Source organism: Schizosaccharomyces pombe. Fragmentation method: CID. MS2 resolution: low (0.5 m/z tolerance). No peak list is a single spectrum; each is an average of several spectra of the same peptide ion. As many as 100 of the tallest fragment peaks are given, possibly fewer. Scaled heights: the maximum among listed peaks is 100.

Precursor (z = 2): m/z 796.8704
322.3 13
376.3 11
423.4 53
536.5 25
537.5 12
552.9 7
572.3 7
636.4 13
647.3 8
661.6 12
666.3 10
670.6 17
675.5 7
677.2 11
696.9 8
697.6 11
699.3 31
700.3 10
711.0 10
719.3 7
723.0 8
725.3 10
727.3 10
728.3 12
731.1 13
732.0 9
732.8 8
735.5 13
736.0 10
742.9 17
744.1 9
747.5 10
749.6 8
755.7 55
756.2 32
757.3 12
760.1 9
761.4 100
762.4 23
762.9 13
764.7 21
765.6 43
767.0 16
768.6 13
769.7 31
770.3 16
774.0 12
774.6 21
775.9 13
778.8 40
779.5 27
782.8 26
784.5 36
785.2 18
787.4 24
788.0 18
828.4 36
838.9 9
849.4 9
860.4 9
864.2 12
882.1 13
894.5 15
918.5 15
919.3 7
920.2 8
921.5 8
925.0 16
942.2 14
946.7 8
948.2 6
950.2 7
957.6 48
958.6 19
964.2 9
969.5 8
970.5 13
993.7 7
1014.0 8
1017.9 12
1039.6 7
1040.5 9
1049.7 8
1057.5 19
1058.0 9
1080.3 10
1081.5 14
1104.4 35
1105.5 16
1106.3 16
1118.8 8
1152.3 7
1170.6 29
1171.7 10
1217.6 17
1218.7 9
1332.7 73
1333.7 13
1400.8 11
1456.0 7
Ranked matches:
1. M[Oxidation]IDLM[Oxidation]EEYLTFR, 0.99
PTMs: oxidation on M1 and oxidation on M5 | Formula: C70H109N15O23S2 | Cleavages seen: 9 of 11 | Species: Schizosaccharomyces pombe
Identified fragments:
- y10, 1332.7
- y3, 423.4
- y7, 957.6
- b6, 765.6
- y6, 828.4
- y8, 1104.4
- y5, 699.3
- b9, 1170.6
- y4, 536.5
- b8, 1057.5
- y7 isotope, 958.6
- precursor-H2O++, 788.0
- y9, 1217.6
- y8 isotope, 1105.5
- b7, 894.5
- y10 isotope, 1333.7
- y2, 322.3
- b5, 636.4
- y4 isotope, 537.5
- b3, 376.3
- y5 isotope, 700.3
- b9 isotope, 1171.7
- y9 isotope, 1218.7
- y8++, 552.9
- b8-H2O, 1039.6